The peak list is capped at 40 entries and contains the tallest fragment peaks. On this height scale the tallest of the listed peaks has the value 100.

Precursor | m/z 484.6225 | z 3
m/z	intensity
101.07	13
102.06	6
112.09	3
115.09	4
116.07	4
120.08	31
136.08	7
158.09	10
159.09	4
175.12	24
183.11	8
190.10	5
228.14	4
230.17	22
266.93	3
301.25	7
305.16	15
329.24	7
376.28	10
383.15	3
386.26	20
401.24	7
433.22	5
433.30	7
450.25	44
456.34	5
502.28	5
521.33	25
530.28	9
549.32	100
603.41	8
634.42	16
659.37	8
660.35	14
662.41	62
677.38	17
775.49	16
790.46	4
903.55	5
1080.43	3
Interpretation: (+229.16)-VGYLLQVGAFR
ID confidence: 99%
Close rivals: none in contention
Modified residues: a TMT 6/10/11-plex tag on the N-terminus
Molecular formula: C66[13C]4H111N16[15N]O16
Calculated mass: 1450.8499 Da
Precursor error: -2.9 ppm
Matched intensity: 83%
From protein: Cell division protein ftsN (H16_A0160, Q0KFA9)
Protein positions: 164-174
Taxon: Cupriavidus necator
Precursor neutral mass: 1450.846 Da
Labelled peaks: b3 = 549.32 | b4 = 662.41 | y4 = 450.25 | imm F = 120.08 | a3 = 521.33 | y1 = 175.12 | whole tag = 230.17 | b2 = 386.26 | y6 = 677.38 | a4 = 634.42 | b5 = 775.49 | y2-17 = 305.16 | y6-17 = 660.35 | imm Q = 101.07 | y1-17 = 158.09 | imm Y = 136.08 | b1 = 329.24 | a1 = 301.25 | b6 = 903.55 | y4-17 = 433.22 | internal QV = 228.14 | y7 = 790.46 | imm R-17 = 112.09

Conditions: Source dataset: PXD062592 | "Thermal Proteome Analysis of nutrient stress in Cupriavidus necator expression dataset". Origin (species): Cupriavidus necator H16. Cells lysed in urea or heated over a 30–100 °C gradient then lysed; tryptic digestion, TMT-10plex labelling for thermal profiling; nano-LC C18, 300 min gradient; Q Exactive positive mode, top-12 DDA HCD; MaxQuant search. Conditions of this sample: strain: H16; material: cells. Proteins were cut into peptides with trypsin. The instrument used was Q Exactive. Fragments with a clear isotope pattern were recalculated as singly charged ions.